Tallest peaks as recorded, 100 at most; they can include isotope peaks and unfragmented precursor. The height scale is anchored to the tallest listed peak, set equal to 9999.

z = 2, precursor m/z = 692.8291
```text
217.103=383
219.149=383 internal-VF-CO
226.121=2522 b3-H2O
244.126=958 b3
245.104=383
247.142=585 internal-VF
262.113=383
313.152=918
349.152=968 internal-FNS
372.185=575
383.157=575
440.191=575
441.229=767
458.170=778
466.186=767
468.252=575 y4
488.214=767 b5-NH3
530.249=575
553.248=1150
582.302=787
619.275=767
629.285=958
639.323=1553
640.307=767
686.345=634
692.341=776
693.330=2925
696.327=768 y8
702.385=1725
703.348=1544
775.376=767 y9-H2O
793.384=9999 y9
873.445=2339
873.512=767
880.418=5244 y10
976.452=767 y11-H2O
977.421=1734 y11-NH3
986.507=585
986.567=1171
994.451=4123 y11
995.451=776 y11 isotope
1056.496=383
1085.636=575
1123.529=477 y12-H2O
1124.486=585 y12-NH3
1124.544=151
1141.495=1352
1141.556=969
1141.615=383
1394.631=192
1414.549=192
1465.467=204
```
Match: GSVFNSPGGGGGTYK, 90%
Monoisotopic mass: 1383.6419 Da
Mass error: +1.3 ppm
Intensity explained: 52%
Bonds covered: 6 of 14
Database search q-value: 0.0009
Protein: Caldesmon 1b (GSONMT00019200001, A0A060XPH9)
Neutral mass: 1383.644 Da
Residues whose order the peaks leave open: G1-V3, G12-K15

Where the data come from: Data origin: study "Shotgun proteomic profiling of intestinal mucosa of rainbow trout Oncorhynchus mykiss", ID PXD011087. The sample material stems from Oncorhynchus mykiss. Posterior intestinal mucosa scraped, pooled from 3 fish, lysed in urea/thiourea/CHAPS buffer, FASP digestion with trypsin/Lys-C, iRT peptides spiked; microflow C18 LC on TripleTOF 5600+, information-dependent acquisition (Top-40) for library, SWATH for quantification. The sample: material: posterior intestinal mucosa; treatment: mock exposure (sterile tryptic soya broth); time: 3 days post exposure; extract: FASP tryptic digest. Digestion: trypsin. The peptides were measured on TripleTOF 5600.